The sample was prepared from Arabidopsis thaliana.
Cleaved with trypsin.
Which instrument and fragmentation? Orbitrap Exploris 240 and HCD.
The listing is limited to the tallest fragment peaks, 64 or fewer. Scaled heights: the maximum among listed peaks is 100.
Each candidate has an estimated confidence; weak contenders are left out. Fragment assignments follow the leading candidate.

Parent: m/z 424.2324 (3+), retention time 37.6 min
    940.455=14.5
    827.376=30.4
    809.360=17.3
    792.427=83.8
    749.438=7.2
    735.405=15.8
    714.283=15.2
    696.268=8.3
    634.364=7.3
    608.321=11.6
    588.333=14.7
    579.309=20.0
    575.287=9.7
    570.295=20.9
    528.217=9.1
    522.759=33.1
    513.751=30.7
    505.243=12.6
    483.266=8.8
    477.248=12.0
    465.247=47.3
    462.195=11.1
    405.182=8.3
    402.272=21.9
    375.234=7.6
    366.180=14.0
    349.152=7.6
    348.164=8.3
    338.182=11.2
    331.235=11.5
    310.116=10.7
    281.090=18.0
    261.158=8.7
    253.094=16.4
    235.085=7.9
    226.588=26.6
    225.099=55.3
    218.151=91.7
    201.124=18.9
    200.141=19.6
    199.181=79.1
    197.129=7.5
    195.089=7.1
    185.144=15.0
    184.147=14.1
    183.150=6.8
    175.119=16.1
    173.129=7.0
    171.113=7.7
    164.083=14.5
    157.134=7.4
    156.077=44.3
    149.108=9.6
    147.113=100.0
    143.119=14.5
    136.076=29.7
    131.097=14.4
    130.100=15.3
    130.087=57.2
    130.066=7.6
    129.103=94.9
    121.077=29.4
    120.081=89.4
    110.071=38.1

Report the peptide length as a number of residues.
Its length is 12 residues.

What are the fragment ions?
147.113 y1
218.151 y2
331.235 y3
402.272 y4
588.333 y6
735.405 y7
792.427 y8
465.247 y9 2+
522.759 y10 2+
579.309 y11 2+
940.455 b9
129.103 y1-H2O
130.087 y1-NH3
200.141 y2-H2O
201.124 y2-NH3
513.751 y10-H2O 2+
570.295 y11-H2O 2+
199.181 a2
195.089 internal HG
225.099 internal N[Deamidated]H-CO
253.094 internal N[Deamidated]H
310.116 internal N[Deamidated]HG
366.180 internal LN[Deamidated]H
110.071 immonium H
120.081 immonium F

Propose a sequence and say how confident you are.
{"LLN[Deamidated]HGFADAIAK": "99%"}

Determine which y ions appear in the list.
y1, y2, y3, y4, y6, y7, y8, y9, y10 and y11.

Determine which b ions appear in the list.
b9.

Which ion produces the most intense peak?
The peak at m/z 147.113 comes from y1, that is, the last residue (K), charge 1+.